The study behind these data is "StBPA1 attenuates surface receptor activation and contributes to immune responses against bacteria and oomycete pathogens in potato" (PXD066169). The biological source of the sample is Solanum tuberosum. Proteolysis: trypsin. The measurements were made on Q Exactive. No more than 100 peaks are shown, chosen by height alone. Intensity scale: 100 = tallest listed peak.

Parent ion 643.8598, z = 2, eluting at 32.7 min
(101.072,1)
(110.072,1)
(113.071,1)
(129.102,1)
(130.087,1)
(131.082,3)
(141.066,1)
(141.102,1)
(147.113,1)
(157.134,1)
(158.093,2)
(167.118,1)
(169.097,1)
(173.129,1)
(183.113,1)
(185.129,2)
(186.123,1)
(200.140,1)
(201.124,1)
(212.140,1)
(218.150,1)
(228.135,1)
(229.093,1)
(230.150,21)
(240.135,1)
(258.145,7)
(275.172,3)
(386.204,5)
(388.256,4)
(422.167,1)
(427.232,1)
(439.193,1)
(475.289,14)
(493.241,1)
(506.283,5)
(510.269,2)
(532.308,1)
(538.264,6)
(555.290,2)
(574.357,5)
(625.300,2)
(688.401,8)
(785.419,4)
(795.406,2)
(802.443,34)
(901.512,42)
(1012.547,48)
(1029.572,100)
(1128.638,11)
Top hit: [Carbamidomethyl]-TVQVNNVSLGAK
Certainty: 70%
Other candidates: something else 30%
Precursor neutral mass: 1285.705 Da
Marked peaks: 147.113 = y1, 218.150 = y2, 275.172 = y3, 388.256 = y4, 475.289 = y5, 574.357 = y6, 688.401 = y7, 802.443 = y8, 901.512 = y9, 1029.572 = y10, 1128.638 = y11, 258.145 = b2, 386.204 = b3, 1012.547 = b9, 129.102 = y1-H2O, 130.087 = y1-NH3, 200.140 = y2-H2O, 201.124 = y2-NH3, 785.419 = y8-NH3, 506.283 = y10-H2O++, 240.135 = b2-H2O, 795.406 = b7-NH3, 131.082 = a1, 230.150 = a2, 228.135 = VQ internal, 229.093 = NN internal, 427.232 = VNNV internal, 101.072 = imm(Q)